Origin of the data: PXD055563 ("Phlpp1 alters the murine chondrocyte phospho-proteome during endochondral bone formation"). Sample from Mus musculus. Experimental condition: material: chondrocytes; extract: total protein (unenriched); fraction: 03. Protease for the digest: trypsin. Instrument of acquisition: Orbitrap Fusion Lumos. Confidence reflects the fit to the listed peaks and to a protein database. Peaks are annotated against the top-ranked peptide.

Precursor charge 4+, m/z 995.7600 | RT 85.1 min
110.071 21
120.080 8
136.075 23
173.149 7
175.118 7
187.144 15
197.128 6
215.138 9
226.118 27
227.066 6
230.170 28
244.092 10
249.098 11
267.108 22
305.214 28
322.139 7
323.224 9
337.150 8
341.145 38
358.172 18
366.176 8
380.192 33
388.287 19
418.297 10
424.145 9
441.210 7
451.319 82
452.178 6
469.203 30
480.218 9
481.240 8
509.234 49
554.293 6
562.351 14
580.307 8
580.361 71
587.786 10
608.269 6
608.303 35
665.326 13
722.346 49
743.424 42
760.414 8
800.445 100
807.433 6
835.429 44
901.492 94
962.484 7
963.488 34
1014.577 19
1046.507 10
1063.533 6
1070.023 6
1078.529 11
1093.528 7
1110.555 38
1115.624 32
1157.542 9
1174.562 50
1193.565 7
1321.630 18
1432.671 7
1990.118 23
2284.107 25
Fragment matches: y1 +K(tmtpro) (451.319) | y2 +E (580.361) | y3 +Y (743.424) | y4 +G (800.445) | y5 +T (901.492) | y6 +I (1014.577) | y7 +T (1115.624) | b3 +LEH (380.192) | b4 +E (509.234) | b5 +V (608.303) | b6 +N (722.346) | b7 +I (835.429) | b8 +Q (963.488) | b9 +F (1110.555) | b16 2+ (1078.529) | b17 +Q (2284.107) | y2-H2O (562.351) | b9-NH3 (1093.528) | b16-NH3 2+ (1070.023) | a2 (215.138) | a4 (481.240) | a5 (580.307) | a7 (807.433) | int QP (226.118) | int QD (244.092) | int EH-H2O (249.098) | int EH (267.108) | int TGY (322.139) | int PQD (341.145) | int HEV (366.176) | int QPQD (469.203) | int HEVN (480.218) | int PDK(tmtpro)D (760.414) | immonium H (110.071) | immonium F (120.080) | immonium Y (136.075) | intact tag (305.214)
ID: LEHEVNIQFPDK(tmtpro)DDGNQPQDQITITGYEK(tmtpro)
Chance of being right: 0.99
Calculated mass: 3979.0096 Da
Precursor mass error: +0.3 ppm
Intensity explained: 77%
Bond coverage: 16 of 28
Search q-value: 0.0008
Source protein: Vigilin (Hdlbp, Q8VDJ3)
Taxon: Mus musculus
Order taken from the database: L1-H3, P10-N16, P18-I22